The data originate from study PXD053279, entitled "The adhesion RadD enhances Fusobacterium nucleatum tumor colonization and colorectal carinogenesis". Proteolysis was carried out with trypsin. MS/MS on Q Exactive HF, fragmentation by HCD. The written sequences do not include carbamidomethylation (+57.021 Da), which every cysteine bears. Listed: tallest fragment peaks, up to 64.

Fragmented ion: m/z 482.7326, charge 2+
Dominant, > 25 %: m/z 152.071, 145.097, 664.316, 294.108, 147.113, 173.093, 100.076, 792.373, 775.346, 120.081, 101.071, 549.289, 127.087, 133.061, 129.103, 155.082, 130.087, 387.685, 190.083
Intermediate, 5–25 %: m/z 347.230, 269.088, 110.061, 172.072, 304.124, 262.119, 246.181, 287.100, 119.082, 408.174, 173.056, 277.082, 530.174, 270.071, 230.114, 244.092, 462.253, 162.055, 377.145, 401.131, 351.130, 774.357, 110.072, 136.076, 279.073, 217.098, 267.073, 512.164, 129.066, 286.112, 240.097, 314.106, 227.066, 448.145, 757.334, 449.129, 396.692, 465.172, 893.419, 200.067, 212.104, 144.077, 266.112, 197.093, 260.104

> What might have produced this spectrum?
ATQDSDTVK
Chance of being right: 99%

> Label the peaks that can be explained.
  101.071 imm Q
  129.103 y1-H2O
  130.087 y1-NH3
  145.097 a2
  147.113 y1
  155.082 b2-H2O
  173.093 b2
  246.181 y2
  347.230 y3
  387.685 y7-H2O^2
  396.692 y7^2
  462.253 y4
  549.289 y5
  664.316 y6
  774.357 y7-H2O
  775.346 y7-NH3
  792.373 y7
  893.419 y8

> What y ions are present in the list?
y1, y2, y3, y4, y5, y6, y7 and y8.

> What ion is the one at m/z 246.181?
m/z 246.181 is labelled y2, which refers to the last 2 residues (VK), charge 1+.

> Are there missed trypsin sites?
No, none.

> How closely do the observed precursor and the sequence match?
By calculation the m/z is 482.7327, which means an error of -0.3 ppm.